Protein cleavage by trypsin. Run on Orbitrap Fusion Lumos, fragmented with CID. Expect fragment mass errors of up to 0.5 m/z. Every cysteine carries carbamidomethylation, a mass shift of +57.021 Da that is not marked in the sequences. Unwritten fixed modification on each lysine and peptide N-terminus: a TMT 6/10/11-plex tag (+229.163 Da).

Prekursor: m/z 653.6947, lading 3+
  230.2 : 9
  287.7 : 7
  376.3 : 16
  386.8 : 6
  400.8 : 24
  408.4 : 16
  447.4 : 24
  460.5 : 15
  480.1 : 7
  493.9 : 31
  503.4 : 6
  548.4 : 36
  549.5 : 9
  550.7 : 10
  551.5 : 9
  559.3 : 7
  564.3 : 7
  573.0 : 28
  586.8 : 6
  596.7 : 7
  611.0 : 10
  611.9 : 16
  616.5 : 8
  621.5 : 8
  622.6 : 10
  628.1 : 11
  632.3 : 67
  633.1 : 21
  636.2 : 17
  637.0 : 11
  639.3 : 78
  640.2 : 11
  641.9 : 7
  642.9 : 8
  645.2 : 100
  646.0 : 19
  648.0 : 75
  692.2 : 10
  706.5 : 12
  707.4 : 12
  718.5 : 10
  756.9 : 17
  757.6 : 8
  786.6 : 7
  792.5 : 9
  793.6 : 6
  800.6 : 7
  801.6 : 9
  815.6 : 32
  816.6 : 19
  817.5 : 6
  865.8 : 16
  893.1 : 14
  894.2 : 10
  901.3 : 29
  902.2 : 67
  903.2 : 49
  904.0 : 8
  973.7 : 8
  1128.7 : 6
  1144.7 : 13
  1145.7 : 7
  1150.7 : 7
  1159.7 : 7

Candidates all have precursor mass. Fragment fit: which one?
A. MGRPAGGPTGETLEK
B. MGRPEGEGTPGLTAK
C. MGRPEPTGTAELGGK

Answer: B, MGRPEGEGTPGLTAK. Matches (b and y ions) = 5 for A, 20 for B and 7 for C.

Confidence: confident, 99%
Annotated peaks: 376.3 is y1 | 447.4 is y2 | 548.4 is y3 | 718.5 is y5 | 815.6 is y6 | 408.4 is y6++ | 973.7 is y8 | 1159.7 is y10 | 645.2 is y11++ | 287.7 is b3++ | 400.8 is b5++ | 493.9 is b7++ | 1144.7 is b9 | 573.0 is b9++ | 621.5 is b10++ | 706.5 is b12++ | 756.9 is b13++ | 792.5 is b14++ | 648.0 is parent-H2O+++ | 549.5 is y3 iso1 | 816.6 is y6 iso1 | 1145.7 is b9 iso1